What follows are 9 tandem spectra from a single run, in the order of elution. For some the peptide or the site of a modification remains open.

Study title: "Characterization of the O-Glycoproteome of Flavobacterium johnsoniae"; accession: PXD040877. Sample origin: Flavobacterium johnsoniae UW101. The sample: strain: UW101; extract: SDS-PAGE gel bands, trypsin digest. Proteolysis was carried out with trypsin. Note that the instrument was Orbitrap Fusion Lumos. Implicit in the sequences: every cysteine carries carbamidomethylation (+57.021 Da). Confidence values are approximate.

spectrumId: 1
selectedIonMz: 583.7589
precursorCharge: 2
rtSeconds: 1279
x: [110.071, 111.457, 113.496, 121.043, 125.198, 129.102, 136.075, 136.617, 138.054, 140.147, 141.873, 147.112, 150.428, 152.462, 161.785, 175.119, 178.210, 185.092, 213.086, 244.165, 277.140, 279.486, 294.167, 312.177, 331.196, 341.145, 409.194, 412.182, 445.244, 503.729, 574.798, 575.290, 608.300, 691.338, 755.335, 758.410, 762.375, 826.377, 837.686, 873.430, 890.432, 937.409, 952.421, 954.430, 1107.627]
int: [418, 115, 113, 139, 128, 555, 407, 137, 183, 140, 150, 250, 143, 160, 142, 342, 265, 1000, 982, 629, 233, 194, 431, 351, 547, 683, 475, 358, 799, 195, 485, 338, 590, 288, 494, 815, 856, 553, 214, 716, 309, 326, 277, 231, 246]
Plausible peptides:
#1 [Delta:H(2)C(2)]-ADQAM[Oxidation]YNSPK, 90%
PTMs: an acetaldehyde adduct on the N-terminus and oxidation on M5
Monoisotopic mass: 1165.5074 Da
Error: -3.5 ppm
Explained intensity: 57%
Ions assigned: 147.112 -> y1, 244.165 -> y2, 331.196 -> y3, 445.244 -> y4, 608.300 -> y5, 755.335 -> y6, 826.377 -> y7, 954.430 -> y8, 213.086 -> b2, 341.145 -> b3, 412.182 -> b4, 129.102 -> y1-H2O, 691.338 -> y6-CH4SO, 762.375 -> y7-CH4SO, 890.432 -> y8-CH4SO, 937.409 -> y8-NH3, 185.092 -> a2, 136.075 -> immonium Y

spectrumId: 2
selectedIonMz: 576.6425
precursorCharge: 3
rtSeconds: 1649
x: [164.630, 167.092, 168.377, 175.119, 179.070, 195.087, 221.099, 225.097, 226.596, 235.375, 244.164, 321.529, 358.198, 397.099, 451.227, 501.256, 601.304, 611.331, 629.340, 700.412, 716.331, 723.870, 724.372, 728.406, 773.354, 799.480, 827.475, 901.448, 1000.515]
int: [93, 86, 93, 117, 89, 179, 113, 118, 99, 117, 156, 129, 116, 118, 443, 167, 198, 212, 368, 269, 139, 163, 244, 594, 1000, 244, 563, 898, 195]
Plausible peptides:
#1 [Delta:H(2)C(2)]-RVPYSVVKGDNNTPR, 85%
PTMs: an acetaldehyde adduct on the N-terminus
Monoisotopic mass: 1726.9115 Da
Error: -3.4 ppm
Explained intensity: 77%
Ions assigned: 175.119 -> y1, 601.304 -> y5, 716.331 -> y6, 773.354 -> y7, 901.448 -> y8, 451.227 -> y8^2, 1000.515 -> y9, 723.870 -> y13^2, 629.340 -> b5, 728.406 -> b6, 827.475 -> b7, 611.331 -> b5-H2O, 700.412 -> a6, 799.480 -> a7, 724.372 -> y13^2 13C

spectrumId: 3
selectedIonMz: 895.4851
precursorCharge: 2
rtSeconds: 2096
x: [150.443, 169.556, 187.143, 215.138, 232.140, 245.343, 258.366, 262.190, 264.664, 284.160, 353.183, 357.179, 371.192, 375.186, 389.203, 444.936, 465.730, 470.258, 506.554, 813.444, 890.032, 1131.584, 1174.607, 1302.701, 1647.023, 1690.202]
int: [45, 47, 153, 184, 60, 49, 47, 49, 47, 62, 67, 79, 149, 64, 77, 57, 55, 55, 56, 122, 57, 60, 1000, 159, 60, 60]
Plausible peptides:
#1 TISSVKPYTPLELEGR, 90%
PTMs: none
Monoisotopic mass: 1788.9622 Da
Error: -3.6 ppm
Explained intensity: 69%
Peptide ends: one end was not made by the enzyme
Ions assigned: 232.140 -> y2, 813.444 -> y7, 1174.607 -> y10, 1302.701 -> y11, 215.138 -> b2, 389.203 -> b4, 284.160 -> b3-H2O, 371.192 -> b4-H2O, 470.258 -> b5-H2O, 187.143 -> a2

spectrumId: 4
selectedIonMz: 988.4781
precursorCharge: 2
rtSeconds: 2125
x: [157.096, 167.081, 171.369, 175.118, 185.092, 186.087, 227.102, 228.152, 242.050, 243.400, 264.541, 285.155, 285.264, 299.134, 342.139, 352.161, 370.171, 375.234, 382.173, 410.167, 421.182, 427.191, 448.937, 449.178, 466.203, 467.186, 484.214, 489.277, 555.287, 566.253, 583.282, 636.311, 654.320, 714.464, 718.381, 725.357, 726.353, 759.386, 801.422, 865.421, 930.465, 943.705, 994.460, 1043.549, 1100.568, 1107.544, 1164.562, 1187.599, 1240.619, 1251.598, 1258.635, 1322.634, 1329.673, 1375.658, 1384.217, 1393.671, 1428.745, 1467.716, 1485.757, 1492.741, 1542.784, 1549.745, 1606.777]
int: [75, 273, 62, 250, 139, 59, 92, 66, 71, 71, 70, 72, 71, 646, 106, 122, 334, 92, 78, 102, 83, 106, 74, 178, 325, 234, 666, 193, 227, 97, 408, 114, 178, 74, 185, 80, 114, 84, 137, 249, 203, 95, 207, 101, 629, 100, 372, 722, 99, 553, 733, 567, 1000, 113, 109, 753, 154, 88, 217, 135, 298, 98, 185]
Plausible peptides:
#1 [Acetyl]-AANAGGVAASGLEM[Oxidation]TQNSIR, 35%
Ions assigned: 175.118 -> y1, 375.234 -> y3, 489.277 -> y4, 718.381 -> y6, 865.421 -> y7, 994.460 -> y8, 1107.544 -> y9, 1164.562 -> y10, 1251.598 -> y11, 1322.634 -> y12, 1393.671 -> y13, 1492.741 -> y14, 1606.777 -> y16, 185.092 -> b2, 299.134 -> b3, 370.171 -> b4, 427.191 -> b5, 484.214 -> b6, 583.282 -> b7, 654.320 -> b8, 725.357 -> b9, 801.422 -> y7-CH4SO, 930.465 -> y8-CH4SO, 1043.549 -> y9-CH4SO, 1100.568 -> y10-CH4SO, 1187.599 -> y11-CH4SO, 1258.635 -> y12-CH4SO, 1329.673 -> y13-CH4SO, 1375.658 -> y13-H2O, 1428.745 -> y14-CH4SO, 1485.757 -> y15-CH4SO, 1542.784 -> y16-CH4SO, 167.081 -> b2-H2O, 352.161 -> b4-H2O, 410.167 -> b5-NH3, 466.203 -> b6-H2O, 467.186 -> b6-NH3, 566.253 -> b7-NH3, 636.311 -> b8-H2O, 157.096 -> a2, 555.287 -> a7, 186.087 -> internal-AN, 285.155 -> internal-AGGV

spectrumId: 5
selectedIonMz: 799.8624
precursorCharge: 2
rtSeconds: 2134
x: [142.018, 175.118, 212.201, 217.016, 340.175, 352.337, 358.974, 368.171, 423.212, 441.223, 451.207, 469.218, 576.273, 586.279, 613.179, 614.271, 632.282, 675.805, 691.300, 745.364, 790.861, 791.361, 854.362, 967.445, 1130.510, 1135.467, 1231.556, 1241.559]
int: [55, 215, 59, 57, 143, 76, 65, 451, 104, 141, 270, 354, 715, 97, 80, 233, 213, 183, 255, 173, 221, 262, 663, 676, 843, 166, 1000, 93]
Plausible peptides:
#1 [Delta:H(2)C(2)]-FGHTYLYDGGTGER, 90%
PTMs: an acetaldehyde adduct on the N-terminus
Monoisotopic mass: 1597.7161 Da
Error: -3.7 ppm
Explained intensity: 89%
Ions assigned: 175.118 -> y1, 576.273 -> y6, 691.300 -> y7, 854.362 -> y8, 967.445 -> y9, 1130.510 -> y10, 1231.556 -> y11, 368.171 -> b3, 469.218 -> b4, 632.282 -> b5, 745.364 -> b6, 675.805 -> y12-H2O^2, 451.207 -> b4-H2O, 614.271 -> b5-H2O, 340.175 -> a3, 441.223 -> a4, 790.861 -> prec-H2O^2, 791.361 -> prec-H2O^2 13C

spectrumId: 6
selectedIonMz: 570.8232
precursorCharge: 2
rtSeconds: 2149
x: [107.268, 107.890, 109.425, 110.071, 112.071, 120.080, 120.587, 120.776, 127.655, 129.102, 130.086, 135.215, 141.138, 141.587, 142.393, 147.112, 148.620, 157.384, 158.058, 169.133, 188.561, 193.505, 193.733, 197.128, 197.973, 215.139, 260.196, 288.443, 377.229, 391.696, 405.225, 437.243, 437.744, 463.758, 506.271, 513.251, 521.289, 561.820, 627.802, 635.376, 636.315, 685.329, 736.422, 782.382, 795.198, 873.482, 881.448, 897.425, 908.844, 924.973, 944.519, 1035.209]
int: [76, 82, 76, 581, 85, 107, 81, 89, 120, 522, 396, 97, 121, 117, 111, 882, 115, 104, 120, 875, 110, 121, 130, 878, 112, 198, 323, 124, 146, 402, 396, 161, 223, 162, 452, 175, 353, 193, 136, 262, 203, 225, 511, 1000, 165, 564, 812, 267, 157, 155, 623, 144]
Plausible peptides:
#1 [Delta:H(2)C(2)]-VAAHTFEVLK, 60%
Ions assigned: 147.112 -> y1, 260.196 -> y2, 635.376 -> y5, 736.422 -> y6, 873.482 -> y7, 437.243 -> y7^2, 944.519 -> y8, 197.128 -> b2, 405.225 -> b4, 506.271 -> b5, 782.382 -> b7, 391.696 -> b7^2, 881.448 -> b8, 129.102 -> y1-H2O, 130.086 -> y1-NH3, 463.758 -> y8-H2O^2, 169.133 -> a2, 377.229 -> a4, 561.820 -> prec-H2O^2, 110.071 -> immonium H, 120.080 -> immonium F

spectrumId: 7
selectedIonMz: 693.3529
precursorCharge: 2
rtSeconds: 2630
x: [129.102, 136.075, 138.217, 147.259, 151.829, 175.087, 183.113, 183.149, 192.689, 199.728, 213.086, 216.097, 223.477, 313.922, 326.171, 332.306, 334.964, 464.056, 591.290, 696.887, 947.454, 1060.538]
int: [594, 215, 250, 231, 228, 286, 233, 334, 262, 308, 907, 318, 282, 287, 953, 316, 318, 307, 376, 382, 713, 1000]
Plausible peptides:
#1 DPIINLENW[Oxidation]QK, 40%
Ions assigned: 591.290 -> y4, 947.454 -> y7, 1060.538 -> y8, 213.086 -> b2, 326.171 -> b3, 129.102 -> y1-H2O

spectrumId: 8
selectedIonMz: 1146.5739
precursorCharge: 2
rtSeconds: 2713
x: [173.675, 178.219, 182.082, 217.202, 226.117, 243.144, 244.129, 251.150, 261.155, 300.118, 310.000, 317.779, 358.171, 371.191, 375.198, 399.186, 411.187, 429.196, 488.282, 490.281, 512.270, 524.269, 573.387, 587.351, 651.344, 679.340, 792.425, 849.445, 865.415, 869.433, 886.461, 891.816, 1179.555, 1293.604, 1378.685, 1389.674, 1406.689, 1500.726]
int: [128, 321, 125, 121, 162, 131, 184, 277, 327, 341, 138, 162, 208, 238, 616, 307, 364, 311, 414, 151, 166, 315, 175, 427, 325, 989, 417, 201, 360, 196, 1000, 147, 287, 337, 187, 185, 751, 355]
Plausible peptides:
#1 [Acetyl]-ALDSLHLGSQDNLPSDVLNNK, 85%
PTMs: acetylation on the N-terminus
Monoisotopic mass: 2291.1394 Da
Error: -2.7 ppm
Explained intensity: 81%
Ions assigned: 261.155 -> y2, 375.198 -> y3, 488.282 -> y4, 587.351 -> y5, 886.461 -> y8, 1500.726 -> y14, 429.196 -> b4, 679.340 -> b6, 792.425 -> b7, 849.445 -> b8, 1179.555 -> b11, 1293.604 -> b12, 1406.689 -> b13, 243.144 -> y2-H2O, 244.129 -> y2-NH3, 358.171 -> y3-NH3, 869.433 -> y8-NH3, 411.187 -> b4-H2O, 524.269 -> b5-H2O, 1389.674 -> b13-NH3, 651.344 -> a6, 1378.685 -> a13, 251.150 -> internal-LH, 300.118 -> internal-PSD, 399.186 -> internal-PSDV, 512.270 -> internal-PSDVL

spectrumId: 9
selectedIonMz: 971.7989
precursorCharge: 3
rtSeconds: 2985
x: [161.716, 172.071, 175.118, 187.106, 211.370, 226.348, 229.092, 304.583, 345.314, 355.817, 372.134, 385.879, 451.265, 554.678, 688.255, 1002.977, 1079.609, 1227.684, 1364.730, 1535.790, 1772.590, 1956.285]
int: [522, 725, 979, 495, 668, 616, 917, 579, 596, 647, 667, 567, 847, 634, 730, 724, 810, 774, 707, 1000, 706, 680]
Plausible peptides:
#1 GNGLSYGFISDEHGDHFSSLLIDYLR via the M+1 peak, 60%
Ions assigned: 175.118 -> y1, 451.265 -> y3, 1079.609 -> y9, 1535.790 -> y13, 172.071 -> b2, 229.092 -> b3